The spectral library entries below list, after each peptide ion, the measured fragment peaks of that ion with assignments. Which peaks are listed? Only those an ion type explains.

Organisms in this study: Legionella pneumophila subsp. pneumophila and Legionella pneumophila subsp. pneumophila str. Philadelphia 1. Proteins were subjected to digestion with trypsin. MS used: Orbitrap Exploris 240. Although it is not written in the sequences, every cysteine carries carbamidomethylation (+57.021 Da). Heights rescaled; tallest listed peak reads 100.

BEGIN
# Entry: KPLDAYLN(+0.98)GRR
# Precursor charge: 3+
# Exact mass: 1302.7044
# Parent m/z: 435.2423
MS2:
moz = 136.075; rel_int = 54; id = Imm-Y
moz = 175.119; rel_int = 58; id = y1
moz = 194.624; rel_int = 73; id = y3^2
moz = 226.156; rel_int = 11; id = b2
moz = 252.137; rel_int = 29; id = y4^2
moz = 300.155; rel_int = 14; id = int LDA
moz = 326.172; rel_int = 32; id = int PLD
moz = 371.213; rel_int = 11; id = y3-NH3
moz = 388.241; rel_int = 27; id = y3
moz = 392.543; rel_int = 22; id = y10^3
moz = 397.209; rel_int = 17; id = int PLDA
moz = 425.731; rel_int = 54; id = y7^2
moz = 429.570; rel_int = 19; id = p-NH3^3
moz = 483.242; rel_int = 30; id = y8^2
moz = 485.259; rel_int = 34; id = y4-H2O
moz = 503.268; rel_int = 18; id = y4
moz = 539.779; rel_int = 38; id = y9^2
moz = 579.307; rel_int = 13; id = y10-H2O^2
moz = 588.311; rel_int = 100; id = y10^2
moz = 688.365; rel_int = 9; id = b6
moz = 762.383; rel_int = 11; id = y6-NH3
moz = 948.459; rel_int = 11; id = y8-NH3
END
Match confidence: high, 99%

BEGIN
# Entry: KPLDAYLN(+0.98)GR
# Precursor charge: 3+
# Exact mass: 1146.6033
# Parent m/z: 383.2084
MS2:
moz = 136.076; rel_int = 100; id = Imm-Y
moz = 158.092; rel_int = 8; id = y1-NH3
moz = 175.119; rel_int = 13; id = y1
moz = 183.149; rel_int = 5; id = int PL-CO
moz = 211.145; rel_int = 2; id = int PL
moz = 215.114; rel_int = 4; id = y2-NH3
moz = 226.155; rel_int = 5; id = b2
moz = 229.118; rel_int = 2; id = int LD
moz = 230.629; rel_int = 2; id = y4^2
moz = 232.140; rel_int = 61; id = y2
moz = 235.107; rel_int = 1; id = int AY
moz = 300.156; rel_int = 1; id = int LDA
moz = 321.228; rel_int = 4; id = b3-H2O
moz = 326.170; rel_int = 10; id = int PLD
moz = 329.159; rel_int = 2; id = y3-H2O
moz = 330.140; rel_int = 12; id = y3-NH3
moz = 339.239; rel_int = 5; id = b3
moz = 347.167; rel_int = 68; id = y3
moz = 397.207; rel_int = 13; id = int PLDA
moz = 436.256; rel_int = 3; id = b4-H2O
moz = 437.243; rel_int = 2; id = b4-NH3
moz = 442.242; rel_int = 1; id = y4-H2O
moz = 443.228; rel_int = 2; id = y4-NH3
moz = 454.266; rel_int = 7; id = b4
moz = 460.251; rel_int = 30; id = y4
moz = 497.308; rel_int = 3; id = a5
moz = 507.292; rel_int = 3; id = b5-H2O
moz = 525.303; rel_int = 37; id = b5
moz = 560.273; rel_int = 3; id = int PLDAY
moz = 623.316; rel_int = 1; id = y5
moz = 660.372; rel_int = 4; id = a6
moz = 670.359; rel_int = 3; id = b6-H2O
moz = 688.365; rel_int = 27; id = b6
END
Match confidence: high, 99%